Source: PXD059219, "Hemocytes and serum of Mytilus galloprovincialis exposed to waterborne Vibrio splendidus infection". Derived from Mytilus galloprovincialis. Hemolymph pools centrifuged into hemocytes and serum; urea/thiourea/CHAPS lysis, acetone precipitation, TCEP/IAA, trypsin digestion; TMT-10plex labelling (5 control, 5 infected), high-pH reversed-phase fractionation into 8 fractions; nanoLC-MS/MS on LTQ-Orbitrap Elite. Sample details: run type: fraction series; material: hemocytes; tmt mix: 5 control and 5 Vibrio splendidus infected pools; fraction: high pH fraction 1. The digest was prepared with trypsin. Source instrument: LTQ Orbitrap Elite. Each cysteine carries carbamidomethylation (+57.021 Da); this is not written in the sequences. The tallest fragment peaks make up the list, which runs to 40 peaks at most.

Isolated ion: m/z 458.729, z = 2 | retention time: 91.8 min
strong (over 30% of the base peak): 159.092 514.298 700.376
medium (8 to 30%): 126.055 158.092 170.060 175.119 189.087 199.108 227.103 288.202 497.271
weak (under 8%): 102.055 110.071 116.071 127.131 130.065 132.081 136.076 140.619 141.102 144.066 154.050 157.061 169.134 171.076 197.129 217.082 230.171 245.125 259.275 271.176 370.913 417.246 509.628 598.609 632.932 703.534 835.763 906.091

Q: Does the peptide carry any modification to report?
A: None to report.

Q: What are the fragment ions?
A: 175.119 y1 +R, 288.202 y2 +L, 417.246 y3 +E, 514.298 y4 +P, 700.376 y5 +W, 217.082 b2 +SE, 158.092 y1-NH3, 271.176 y2-NH3, 497.271 y4-NH3, 189.087 a2, 199.108 int. PE-CO, 227.103 int. PE, 102.055 immonium E, 159.092 immonium W

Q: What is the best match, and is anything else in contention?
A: SEWPELR
Confidence in the match: 0.99